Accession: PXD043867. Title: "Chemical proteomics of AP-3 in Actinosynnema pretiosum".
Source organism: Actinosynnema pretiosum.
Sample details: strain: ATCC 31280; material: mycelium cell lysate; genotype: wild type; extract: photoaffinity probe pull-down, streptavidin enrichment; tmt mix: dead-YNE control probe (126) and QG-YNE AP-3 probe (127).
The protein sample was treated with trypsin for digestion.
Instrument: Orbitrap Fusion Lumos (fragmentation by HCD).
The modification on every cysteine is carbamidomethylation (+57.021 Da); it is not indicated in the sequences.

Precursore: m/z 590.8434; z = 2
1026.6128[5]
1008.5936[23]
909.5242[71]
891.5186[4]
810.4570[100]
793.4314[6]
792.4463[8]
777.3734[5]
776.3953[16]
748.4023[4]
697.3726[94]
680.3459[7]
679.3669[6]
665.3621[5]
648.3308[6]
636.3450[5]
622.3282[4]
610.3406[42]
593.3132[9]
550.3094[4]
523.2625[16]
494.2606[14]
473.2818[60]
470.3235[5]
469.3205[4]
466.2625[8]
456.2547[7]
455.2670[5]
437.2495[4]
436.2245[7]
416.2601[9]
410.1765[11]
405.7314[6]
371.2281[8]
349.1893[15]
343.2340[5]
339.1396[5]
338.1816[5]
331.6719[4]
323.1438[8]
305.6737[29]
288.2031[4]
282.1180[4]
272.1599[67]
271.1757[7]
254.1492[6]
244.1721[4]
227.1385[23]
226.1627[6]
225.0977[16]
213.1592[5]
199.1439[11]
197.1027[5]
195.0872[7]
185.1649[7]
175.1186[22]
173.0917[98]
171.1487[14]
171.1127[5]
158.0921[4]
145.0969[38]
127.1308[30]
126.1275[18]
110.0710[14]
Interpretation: TAVVLSHGGALR - confident, 99%
Modifications: none
Monoisotopic mass: 1179.6724 Da
Precursor error: -0.1 ppm
Explained intensity: 81%
Bonds covered: 9 of 11
Ion assignments: imm(H) at 110.0710; a2 at 145.0969; y1-NH3 at 158.0921; int. AV at 171.1127; int. VV-CO at 171.1487; b2 at 173.0917; y1 at 175.1186; int. VL-CO at 185.1649; int. HG at 195.0872; int. SH-CO at 197.1027; int. VV at 199.1439; int. VL at 213.1592; int. SH at 225.0977; b3-H2O at 254.1492; y2-NH3 at 271.1757; b3 at 272.1599; int. SHG at 282.1180; y2 at 288.2031; y6(2+) at 305.6737; int. HGGA at 323.1438; int. LSH at 338.1816; int. SHGG at 339.1396; a4 at 343.2340; y7(2+) at 349.1893; b4 at 371.2281; y8(2+) at 405.7314; y4 at 416.2601; int. VLSH at 437.2495; y9(2+) at 455.2670; y5-NH3 at 456.2547; y5 at 473.2818; y6-NH3 at 593.3132; y6 at 610.3406; y7-H2O at 679.3669; y7-NH3 at 680.3459; y7 at 697.3726; y8-H2O at 792.4463; y8-NH3 at 793.4314; y8 at 810.4570; y9-H2O at 891.5186; y9 at 909.5242; y10 at 1008.5936